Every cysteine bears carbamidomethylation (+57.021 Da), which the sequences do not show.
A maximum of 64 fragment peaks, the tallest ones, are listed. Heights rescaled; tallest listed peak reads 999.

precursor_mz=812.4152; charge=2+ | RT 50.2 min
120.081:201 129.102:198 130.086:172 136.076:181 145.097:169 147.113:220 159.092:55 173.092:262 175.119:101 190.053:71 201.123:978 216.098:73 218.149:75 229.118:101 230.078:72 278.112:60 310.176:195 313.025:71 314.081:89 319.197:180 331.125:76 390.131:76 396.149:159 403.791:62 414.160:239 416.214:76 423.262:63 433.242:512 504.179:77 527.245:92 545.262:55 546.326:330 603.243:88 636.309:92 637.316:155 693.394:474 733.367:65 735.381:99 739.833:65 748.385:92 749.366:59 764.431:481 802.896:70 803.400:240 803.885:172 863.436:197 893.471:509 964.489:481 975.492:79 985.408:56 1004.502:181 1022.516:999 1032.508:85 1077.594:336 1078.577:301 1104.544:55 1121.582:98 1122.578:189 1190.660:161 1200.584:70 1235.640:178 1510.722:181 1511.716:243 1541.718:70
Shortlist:
1) KTASN[Deamidated]VEEAFINTAK, probability 0.95
Mods: deamidation on N5
Elemental formula: C70H114N18O26
Calculated mass: 1622.8152 Da
Share of listed intensity explained: 55%
Bond coverage: 10 of 14
Organism: Homo sapiens
Stretches of unproven order: K1-N5
Explained peaks:
  120.081 immonium F
  129.102 y1-18
  130.086 y1-17
  145.097 internal TA-28
  147.113 y1
  173.092 internal TA
  201.123 y2-17
  216.098 internal NT
  218.149 y2
  229.118 internal VE
  319.197 y3
  416.214 y4-17
  433.242 y4
  546.326 y5
  693.394 y6
  764.431 y7
  803.400 p-18^2
  893.471 y8
  1004.502 y9-18
  1022.516 y9
  1104.544 y10-17
  1121.582 y10

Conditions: Source species: Homo sapiens. Peptide fragmentation: HCD.